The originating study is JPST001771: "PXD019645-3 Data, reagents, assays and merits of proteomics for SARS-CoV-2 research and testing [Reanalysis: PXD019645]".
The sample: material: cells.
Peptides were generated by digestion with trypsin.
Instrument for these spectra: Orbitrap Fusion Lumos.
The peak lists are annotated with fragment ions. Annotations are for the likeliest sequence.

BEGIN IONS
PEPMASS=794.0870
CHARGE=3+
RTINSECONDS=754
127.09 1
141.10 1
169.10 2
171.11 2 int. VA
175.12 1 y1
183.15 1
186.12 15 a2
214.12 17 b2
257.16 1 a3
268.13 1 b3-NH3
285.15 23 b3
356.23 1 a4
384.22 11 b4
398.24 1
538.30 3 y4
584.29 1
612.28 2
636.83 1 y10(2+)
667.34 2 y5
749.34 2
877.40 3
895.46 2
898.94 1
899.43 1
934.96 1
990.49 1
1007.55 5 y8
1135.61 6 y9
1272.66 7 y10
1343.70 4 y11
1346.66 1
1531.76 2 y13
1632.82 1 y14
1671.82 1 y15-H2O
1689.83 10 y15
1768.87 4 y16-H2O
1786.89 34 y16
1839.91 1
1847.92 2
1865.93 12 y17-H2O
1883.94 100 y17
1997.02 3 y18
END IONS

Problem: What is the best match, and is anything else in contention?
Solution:
- NVAVIPPGTGMAHQINLEYLSR (prob. 99%)